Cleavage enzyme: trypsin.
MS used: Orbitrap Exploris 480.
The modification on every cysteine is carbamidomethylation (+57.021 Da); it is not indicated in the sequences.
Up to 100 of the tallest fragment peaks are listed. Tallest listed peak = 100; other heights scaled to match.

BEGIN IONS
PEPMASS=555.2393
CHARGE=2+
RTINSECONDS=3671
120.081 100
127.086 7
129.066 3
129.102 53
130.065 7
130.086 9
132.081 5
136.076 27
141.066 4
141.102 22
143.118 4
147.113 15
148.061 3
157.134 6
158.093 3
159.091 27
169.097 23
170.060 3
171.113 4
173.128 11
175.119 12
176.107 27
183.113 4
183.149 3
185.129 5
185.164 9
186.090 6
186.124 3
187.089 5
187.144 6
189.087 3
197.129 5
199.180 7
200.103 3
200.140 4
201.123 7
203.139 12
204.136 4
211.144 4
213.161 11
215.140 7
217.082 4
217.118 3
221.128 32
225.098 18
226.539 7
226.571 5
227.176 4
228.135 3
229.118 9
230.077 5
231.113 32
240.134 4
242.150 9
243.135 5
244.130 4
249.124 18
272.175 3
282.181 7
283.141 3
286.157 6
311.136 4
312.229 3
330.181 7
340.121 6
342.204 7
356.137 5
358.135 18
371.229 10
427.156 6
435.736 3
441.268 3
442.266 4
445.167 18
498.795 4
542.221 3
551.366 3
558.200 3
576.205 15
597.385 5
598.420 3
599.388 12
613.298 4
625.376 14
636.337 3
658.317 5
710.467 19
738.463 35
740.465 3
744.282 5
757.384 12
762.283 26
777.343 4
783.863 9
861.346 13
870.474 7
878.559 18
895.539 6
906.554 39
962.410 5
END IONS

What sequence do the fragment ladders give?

The precursor at m/z 555.2393 with charge 2+ has a neutral mass of 1108.464 Da.

Take water plus a proton (19.018) as the start and read the y series from the C-terminus:
y? 358.135: +339.117 = a stretch that the mass alone does not identify
y? 445.167: +87.032 = S
y? 576.205: +131.038 = M
y? 762.283: +186.078 = W
y? 861.346: +99.063 = V
y? 962.410: +101.064 = T
Subtracting the last y ion from MH+: 147.06 = F

Result: FTVWMS[gap 339.117], incomplete where a mass is shown.

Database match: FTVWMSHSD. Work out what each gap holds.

HSD weighs 339.118, for the gap of 339.117.
Calculated mass 1108.465 Da; observed 1108.464 Da.

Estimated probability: 99%
Ion assignments:
120.081	F immonium
159.091	W immonium
221.128	a2
231.113	b2-H2O
249.124	b2
330.181	b3-H2O
340.121	y3-H2O
356.137	int MSH
358.135	y3
427.156	y4-H2O
445.167	y4
558.200	y5-H2O
576.205	y5
744.282	y6-H2O
762.283	y6
861.346	y7
962.410	y8